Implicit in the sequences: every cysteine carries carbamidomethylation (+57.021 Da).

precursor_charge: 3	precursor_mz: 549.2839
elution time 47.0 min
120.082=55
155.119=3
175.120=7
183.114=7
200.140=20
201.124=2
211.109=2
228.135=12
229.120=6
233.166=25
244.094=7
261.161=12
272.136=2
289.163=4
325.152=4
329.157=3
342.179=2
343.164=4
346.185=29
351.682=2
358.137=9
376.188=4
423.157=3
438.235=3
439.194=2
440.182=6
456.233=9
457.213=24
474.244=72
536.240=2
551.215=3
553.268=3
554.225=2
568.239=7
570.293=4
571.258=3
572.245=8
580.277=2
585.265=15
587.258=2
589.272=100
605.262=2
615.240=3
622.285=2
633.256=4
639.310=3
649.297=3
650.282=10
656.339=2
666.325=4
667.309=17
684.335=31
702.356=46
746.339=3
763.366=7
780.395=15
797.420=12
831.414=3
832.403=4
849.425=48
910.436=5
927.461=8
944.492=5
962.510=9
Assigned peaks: y1 +R at 175.120; y2 +N at 289.163; y3 +G at 346.185; y4 +Q at 474.244; y5 +D at 589.272; y6 +I at 702.356; y6^2+ at 351.682; y7 +F at 849.425; y8 +L at 962.510; b2 +NL at 228.135; b3 +N at 342.179; b5 +DQ at 585.265; b6 +V at 684.335; b7 +L at 797.420; b8 +F at 944.492; y2-NH3 at 272.136; y3-NH3 at 329.157; y4-H2O at 456.233; y5-H2O at 571.258; y5-NH3 at 572.245; y7-H2O at 831.414; y7-NH3 at 832.403; b2-NH3 at 211.109; b3-NH3 at 325.152; b4-H2O at 439.194; b4-NH3 at 440.182; b5-NH3 at 568.239; b6-H2O at 666.325; b6-NH3 at 667.309; b7-NH3 at 780.395; b8-NH3 at 927.461; a2 at 200.140; a6 at 656.339; internal ID-CO at 201.124; internal ID at 229.120; internal LF-CO at 233.166; internal DQ at 244.094; internal LF at 261.161; internal LND at 343.164; internal NDQ at 358.137; internal FID at 376.188; immonium F at 120.082
Peptide: NLNDQVLFIDQGNR
Estimated confidence: very strong
Competing matches: n/a
Modifications: none; Monoisotopic mass: 1644.8220 Da; Mass error: +4.8 ppm; Intensity explained: 86%; Protein match: Interleukin-18 (IL18, Q14116); Protein positions: 50-63; Precursor neutral mass: 1644.830 Da; Residues whose order the peaks leave open: N1-L2, D4-Q5

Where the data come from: The sample derives from Homo sapiens. The digest was prepared with trypsin. Fragmentation mode: HCD.